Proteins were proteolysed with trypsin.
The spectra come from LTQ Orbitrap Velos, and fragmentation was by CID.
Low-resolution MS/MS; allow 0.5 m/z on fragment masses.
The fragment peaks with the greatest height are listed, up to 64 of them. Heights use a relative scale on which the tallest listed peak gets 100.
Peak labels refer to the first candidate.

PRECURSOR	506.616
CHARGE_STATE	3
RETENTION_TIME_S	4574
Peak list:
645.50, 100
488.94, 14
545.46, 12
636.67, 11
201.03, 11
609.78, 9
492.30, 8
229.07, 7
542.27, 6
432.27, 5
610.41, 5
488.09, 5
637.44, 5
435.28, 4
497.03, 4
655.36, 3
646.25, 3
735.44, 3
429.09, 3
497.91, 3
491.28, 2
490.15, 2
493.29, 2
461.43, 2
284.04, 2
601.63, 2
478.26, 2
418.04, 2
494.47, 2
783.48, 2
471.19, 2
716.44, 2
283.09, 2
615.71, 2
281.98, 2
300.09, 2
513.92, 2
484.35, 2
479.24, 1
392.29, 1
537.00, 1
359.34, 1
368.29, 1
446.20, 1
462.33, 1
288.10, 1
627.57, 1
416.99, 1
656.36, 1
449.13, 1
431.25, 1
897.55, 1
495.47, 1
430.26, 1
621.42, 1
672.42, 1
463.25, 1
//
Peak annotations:
201.03: a2
229.07: b2
429.09: b4
430.26: b4 isotope
432.27: y7++
435.28: y3
488.94: y8++
492.30: y4
493.29: y4 isotope
545.46: y9++
609.78: y10++
636.67: y11-H2O++ or y11-NH3++
645.50: y11++
655.36: b6
656.36: b6 isotope
735.44: y6
Candidates:
1. DIAEILKNEGFIR | 0.99
Modifications: none; Explained intensity: 71%; Bond coverage: 8 of 12; Neutral mass: 1516.826 Da